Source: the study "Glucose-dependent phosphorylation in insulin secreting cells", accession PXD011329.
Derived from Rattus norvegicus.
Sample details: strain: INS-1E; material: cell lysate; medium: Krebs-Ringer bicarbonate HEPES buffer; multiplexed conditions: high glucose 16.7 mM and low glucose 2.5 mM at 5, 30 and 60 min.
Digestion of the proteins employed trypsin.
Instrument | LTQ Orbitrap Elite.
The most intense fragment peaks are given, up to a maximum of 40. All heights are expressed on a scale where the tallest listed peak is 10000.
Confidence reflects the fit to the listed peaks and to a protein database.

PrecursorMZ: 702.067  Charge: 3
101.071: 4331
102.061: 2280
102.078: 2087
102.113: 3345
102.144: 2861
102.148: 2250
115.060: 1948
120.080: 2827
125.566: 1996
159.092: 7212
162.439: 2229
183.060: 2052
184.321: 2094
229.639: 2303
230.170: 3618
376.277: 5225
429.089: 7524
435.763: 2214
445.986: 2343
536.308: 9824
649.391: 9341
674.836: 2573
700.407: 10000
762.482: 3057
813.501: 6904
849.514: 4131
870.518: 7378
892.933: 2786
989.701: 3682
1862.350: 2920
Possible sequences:
  [TMT6plex]-DILEIGAQWSILC[Carbamidomethyl]K[TMT6plex], 99%
Share of listed intensity explained: 58%
Backbone bonds with an ion: 8 of 13
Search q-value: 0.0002
Source protein: 26S proteasome non-ATPase regulatory subunit 8 (Psmd8, F1LMQ3)
Species: Rattus norvegicus
Labelled peaks:
101.071: 4331 = Q immonium
102.061: 2280 = ?
102.078: 2087 = ?
102.113: 3345 = ?
102.144: 2861 = ?
102.148: 2250 = ?
115.060: 1948 = ?
120.080: 2827 = ?
125.566: 1996 = ?
159.092: 7212 = W immonium
162.439: 2229 = ?
183.060: 2052 = ?
184.321: 2094 = ?
229.639: 2303 = ?
230.170: 3618 = whole tag
376.277: 5225 = y1
429.089: 7524 = ?
435.763: 2214 = ?
445.986: 2343 = ?
536.308: 9824 = y2
649.391: 9341 = y3
674.836: 2573 = ?
700.407: 10000 = b4
762.482: 3057 = y4
813.501: 6904 = b5
849.514: 4131 = y5
870.518: 7378 = b6
892.933: 2786 = ?
989.701: 3682 = ?
1862.350: 2920 = ?